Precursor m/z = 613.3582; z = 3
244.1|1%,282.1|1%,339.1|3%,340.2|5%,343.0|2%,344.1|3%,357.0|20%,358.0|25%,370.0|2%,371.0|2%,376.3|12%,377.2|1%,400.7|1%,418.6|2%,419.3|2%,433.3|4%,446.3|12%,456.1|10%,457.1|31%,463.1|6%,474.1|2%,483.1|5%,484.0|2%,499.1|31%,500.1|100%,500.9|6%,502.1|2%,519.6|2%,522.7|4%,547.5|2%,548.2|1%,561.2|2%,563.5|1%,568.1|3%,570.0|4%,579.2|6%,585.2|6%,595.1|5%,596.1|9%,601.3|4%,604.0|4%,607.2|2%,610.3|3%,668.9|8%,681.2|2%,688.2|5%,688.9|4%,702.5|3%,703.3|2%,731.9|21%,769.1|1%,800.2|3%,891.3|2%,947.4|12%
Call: [+229.1629]-AAEWLFPLAFSK[+229.1629]
ID confidence: 0.90
Monoisotopic mass: 1837.0544 Da | Bond coverage: 7 of 11 | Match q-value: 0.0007 | Protein: NAD(+) hydrolase SARM1 (Sarm1, Q6PDS3) | Location: 250-261 | Measured neutral mass: 1837.053 Da | Order not shown by the fragments: A1-L5
Assigned peaks:
ion	m/z
y1-H2O	358.0
y1	376.3
y1 iso1	377.2
y6++ or y2-NH3	446.3
y2	463.1
b6++	474.1
b3-H2O	483.1
b3-H2O iso1	484.0
b7++	522.7
b8++	579.2
y3	610.3
b10++	688.2
b11++	731.9
b5	800.2
b6	947.4

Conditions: The sample analysed here came from Mus musculus. Protein digestion was performed with trypsin. Peptide fragmentation: CID. Fragment tolerance: 0.5 m/z.